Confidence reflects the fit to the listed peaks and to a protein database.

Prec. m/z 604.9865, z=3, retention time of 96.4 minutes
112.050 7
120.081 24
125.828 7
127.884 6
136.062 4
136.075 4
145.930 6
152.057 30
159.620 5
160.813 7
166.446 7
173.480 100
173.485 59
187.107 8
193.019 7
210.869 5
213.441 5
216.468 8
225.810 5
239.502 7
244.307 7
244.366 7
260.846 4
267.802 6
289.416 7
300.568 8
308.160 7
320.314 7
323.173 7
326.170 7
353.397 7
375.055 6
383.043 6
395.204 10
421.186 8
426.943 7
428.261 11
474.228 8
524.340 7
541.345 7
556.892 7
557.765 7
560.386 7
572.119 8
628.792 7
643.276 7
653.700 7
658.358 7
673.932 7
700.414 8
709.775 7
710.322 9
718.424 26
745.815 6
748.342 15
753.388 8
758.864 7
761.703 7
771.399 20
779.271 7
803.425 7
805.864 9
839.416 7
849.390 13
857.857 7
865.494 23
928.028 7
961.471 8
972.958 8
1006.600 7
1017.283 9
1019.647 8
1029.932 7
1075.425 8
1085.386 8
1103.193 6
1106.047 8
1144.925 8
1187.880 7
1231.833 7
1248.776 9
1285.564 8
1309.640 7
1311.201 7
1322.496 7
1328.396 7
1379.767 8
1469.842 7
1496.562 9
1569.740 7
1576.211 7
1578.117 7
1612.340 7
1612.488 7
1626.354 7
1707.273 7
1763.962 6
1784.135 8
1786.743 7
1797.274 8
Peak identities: 421.186 -> y3+ | 748.342 -> y6+ | 849.390 -> y7+ | 395.204 -> b4+ | 718.424 -> b7+ | 865.494 -> b8+ | 700.414 -> b7-H2O+ | 120.081 -> F immonium
Suggested sequence: SHGIPLLFVTNNVC[Carbamidomethyl]NK
Match probability: 90%
Other contenders: -
Modified residues: carbamidomethylation on C14 | Molecular formula: C80H129N23O23S | Theoretical neutral mass: 1811.9352 Da | Matched intensity: 13% | Bonds covered: 6 of 15 | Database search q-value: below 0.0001 | Neutral mass: 1811.938 Da

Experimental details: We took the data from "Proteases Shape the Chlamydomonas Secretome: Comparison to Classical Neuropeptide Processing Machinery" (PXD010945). The material is from Chlamydomonas reinhardtii. Sample details: material: soluble secretome of mating gametes; extract: SDS-PAGE gel slice, tryptic digest. The proteins were cleaved with trypsin. The fragmentation method was HCD, and the measurements were made on Orbitrap Fusion.